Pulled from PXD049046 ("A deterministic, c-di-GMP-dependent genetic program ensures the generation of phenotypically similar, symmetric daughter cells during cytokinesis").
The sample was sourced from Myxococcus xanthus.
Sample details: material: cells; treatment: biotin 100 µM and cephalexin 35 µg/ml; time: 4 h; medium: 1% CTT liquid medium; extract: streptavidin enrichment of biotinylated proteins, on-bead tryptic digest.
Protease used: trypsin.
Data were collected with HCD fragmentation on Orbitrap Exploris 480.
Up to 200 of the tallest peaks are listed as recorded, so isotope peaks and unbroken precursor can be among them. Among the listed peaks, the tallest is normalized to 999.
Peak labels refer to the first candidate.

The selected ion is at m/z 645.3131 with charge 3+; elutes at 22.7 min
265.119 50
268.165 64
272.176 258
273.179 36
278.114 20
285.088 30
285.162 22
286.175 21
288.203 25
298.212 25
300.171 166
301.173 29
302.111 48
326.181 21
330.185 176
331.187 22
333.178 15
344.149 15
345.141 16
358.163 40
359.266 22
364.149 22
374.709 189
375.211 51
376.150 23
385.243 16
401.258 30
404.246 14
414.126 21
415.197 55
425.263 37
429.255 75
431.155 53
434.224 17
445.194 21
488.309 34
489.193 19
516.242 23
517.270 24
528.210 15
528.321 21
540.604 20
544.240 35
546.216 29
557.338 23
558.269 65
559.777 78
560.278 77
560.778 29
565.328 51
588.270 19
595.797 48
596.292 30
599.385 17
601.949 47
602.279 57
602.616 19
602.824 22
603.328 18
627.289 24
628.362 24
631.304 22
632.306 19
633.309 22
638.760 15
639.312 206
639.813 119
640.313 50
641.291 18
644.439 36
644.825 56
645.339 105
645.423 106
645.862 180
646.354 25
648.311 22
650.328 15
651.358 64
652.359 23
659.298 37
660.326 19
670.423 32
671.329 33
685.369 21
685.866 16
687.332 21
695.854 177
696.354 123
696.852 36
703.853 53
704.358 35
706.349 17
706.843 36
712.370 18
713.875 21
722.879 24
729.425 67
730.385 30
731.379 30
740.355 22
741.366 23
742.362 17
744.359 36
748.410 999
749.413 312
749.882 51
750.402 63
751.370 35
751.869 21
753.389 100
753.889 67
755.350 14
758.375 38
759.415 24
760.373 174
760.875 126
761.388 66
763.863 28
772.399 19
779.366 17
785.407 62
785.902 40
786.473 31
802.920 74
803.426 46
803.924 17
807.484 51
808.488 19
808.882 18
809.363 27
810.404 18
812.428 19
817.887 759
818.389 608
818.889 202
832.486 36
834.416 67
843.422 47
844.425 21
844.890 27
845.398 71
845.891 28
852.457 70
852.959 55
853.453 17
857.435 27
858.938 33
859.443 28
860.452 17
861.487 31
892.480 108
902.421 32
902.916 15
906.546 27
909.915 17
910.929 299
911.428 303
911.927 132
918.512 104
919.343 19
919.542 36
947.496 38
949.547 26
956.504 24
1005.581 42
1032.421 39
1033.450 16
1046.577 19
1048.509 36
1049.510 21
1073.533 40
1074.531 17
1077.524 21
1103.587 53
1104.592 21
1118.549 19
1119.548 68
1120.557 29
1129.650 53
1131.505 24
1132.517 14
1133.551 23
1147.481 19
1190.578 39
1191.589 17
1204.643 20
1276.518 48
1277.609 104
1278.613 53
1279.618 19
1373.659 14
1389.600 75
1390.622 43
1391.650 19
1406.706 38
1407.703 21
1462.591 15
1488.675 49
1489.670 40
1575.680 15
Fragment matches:
272.18,a(2)
273.18,a(2) M+1
300.17,b(2)
301.17,b(2) M+1
358.16,internal DEI
359.27,y(3)
415.20,b(3)
431.16,internal WDE
445.19,internal DEIS
488.31,y(4)
516.24,y(8)-NH3++
544.24,b(4)
595.80,y(10)++
639.31,y(11)++
639.81,y(11)++ M+1
640.31,y(11)++ M+2
695.85,y(12)++
696.35,y(12)++ M+1
696.85,y(12)++ M+2
744.36,b(6)
751.37,y(13)-H2O++
751.87,y(13)-H2O++ M+1
760.37,y(13)++
760.88,y(13)++ M+1
808.88,y(14)-H2O++
817.89,y(14)++
818.39,y(14)++ M+1
818.89,y(14)++ M+2
844.89,b(14)++
902.42,y(15)-NH3++
902.92,y(15)-NH3++ M+1
910.93,y(15)++
911.43,y(15)++ M+1
911.93,y(15)++ M+2
1048.51,y(8)
1049.51,y(8) M+1
1119.55,y(9)
1120.56,y(9) M+1
1190.58,y(10)
1191.59,y(10) M+1
1277.61,y(11)
1278.61,y(11) M+1
1279.62,y(11) M+2
1575.68,b(13)
Top candidate: IWDEISAAC[+57.0215]ERDEIVK
P(correct): 99%
Modifications: carbamidomethylation on C9 | Calculated monoisotopic mass: 1932.9251 Da | Error: -4.0 ppm | Intensity explained: 40% | Backbone bonds with an ion: 11 of 15 | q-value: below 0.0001 | Species: Myxococcus xanthus | Observed mass: 1932.917 Da | Order not shown by the fragments: C9-D12, V15-K16
Another precursor seems to contribute: VMVVVSDTGQGIPPEHLR, 3+, precursor 645.34. Ions: y(2) 288.20, b(3) 330.19, y(3) 425.26, b(4) 429.26, b(5) 528.32, y(5) 651.36, b(7) 730.39, y(6) 748.41, y(8) 918.51, y(9) 1046.58, b(11) 1073.53, y(11) 1204.64, y(13) 1406.71